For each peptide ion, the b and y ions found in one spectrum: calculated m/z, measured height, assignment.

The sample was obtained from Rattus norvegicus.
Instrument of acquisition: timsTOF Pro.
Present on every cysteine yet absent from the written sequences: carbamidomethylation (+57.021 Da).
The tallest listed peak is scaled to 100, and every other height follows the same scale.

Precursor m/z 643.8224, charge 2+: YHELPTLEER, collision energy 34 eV
301.13 ... 37% = b2
430.17 ... 100% = b3
543.26 ... 49% = b4
744.39 ... 95% = y6
857.47 ... 41% = y7
983.48 ... 34% = b8
986.52 ... 57% = y8
1123.57 ... 16% = y9

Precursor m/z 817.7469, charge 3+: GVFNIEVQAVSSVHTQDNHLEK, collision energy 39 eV
418.21 ... 55% = b4
531.29 ... 25% = b5
640.34 ... 45% = y5
660.34 ... 8% = b6
697.84 ... 55% = y12²⁺
747.37 ... 66% = y13²⁺
759.40 ... 55% = b7
782.89 ... 55% = y14²⁺
846.92 ... 60% = y15²⁺
887.46 ... 7% = b8
896.45 ... 100% = y16²⁺
958.50 ... 31% = b9
960.97 ... 84% = y17²⁺
1017.52 ... 56% = y18²⁺
1074.54 ... 39% = y19²⁺
1148.07 ... 43% = y20²⁺
1307.63 ... 25% = y11

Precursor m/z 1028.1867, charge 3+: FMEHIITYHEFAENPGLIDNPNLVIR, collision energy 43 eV
408.16 ... 20% = b3
545.22 ... 57% = b4
660.89 ... 40% = y12²⁺
711.45 ... 30% = y6
724.84 ... 42% = b11²⁺
771.39 ... 42% = b6
824.88 ... 40% = b13²⁺
825.49 ... 48% = y7
881.90 ... 33% = b14²⁺
930.42 ... 47% = b15²⁺
940.52 ... 38% = y8
1015.48 ... 58% = b17²⁺
1024.53 ... 36% = y18²⁺
1053.61 ... 19% = y9
1072.02 ... 55% = b18²⁺
1129.53 ... 40% = b19²⁺
1156.59 ... 100% = y20²⁺
1292.10 ... 20% = b22²⁺
1320.76 ... 36% = y12

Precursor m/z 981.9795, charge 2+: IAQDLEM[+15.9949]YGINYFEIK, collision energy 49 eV
260.20 ... 28% = y2
313.19 ... 52% = b3
389.24 ... 35% = y3
428.21 ... 95% = b4
536.31 ... 49% = y4
541.30 ... 32% = b5
670.34 ... 100% = b6
699.37 ... 21% = y5
813.41 ... 45% = y6
817.38 ... 61% = b7
926.50 ... 47% = y7
980.44 ... 20% = b8
983.52 ... 71% = y8
1037.46 ... 22% = b9
1146.58 ... 26% = y9
1150.54 ... 12% = b10
1264.59 ... 19% = b11
1293.62 ... 27% = y10
1422.66 ... 35% = y11
1535.74 ... 28% = y12